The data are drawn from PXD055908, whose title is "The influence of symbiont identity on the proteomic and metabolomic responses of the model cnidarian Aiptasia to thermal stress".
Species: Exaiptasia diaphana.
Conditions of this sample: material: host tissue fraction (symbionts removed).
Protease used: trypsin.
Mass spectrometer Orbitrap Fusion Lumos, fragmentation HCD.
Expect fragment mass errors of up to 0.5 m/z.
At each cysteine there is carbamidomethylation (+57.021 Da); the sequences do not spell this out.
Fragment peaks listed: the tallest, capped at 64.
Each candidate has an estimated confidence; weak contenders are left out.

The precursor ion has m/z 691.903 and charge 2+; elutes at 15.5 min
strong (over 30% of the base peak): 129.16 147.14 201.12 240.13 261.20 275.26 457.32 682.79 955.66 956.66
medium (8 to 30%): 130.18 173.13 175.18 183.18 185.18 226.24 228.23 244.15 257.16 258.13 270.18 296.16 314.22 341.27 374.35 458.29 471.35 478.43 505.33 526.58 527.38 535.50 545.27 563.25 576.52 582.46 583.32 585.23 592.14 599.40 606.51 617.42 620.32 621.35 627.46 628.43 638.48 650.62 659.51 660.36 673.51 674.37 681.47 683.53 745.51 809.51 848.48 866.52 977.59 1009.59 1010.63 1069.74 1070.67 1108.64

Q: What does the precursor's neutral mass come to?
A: Mass (neutral) 1381.791 Da, computed as (m/z − 1.00728) × 2.

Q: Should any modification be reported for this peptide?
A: No, there is none to report.

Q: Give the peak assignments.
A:
129.16	y1-H2O
147.14	y1
173.13	a2
183.18	b2-H2O
201.12	b2
257.16	y2-H2O
275.26	y2
296.16	b3-H2O
314.22	b3
374.35	y3
471.35	y4-H2O
478.43	y8++
535.50	y9++
592.14	y10++
599.40	y5-H2O
617.42	y5
620.32	b6-H2O
627.46	y11++
638.48	b6
682.79	p-H2O++
745.51	y6
866.52	a8
955.66	y8
956.66	y8 iso1
1009.59	b9
1010.63	b9 iso1
1069.74	y9
1070.67	y9 iso1
1108.64	b10

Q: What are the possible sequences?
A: EALNPIKQDVKK - confident, 99%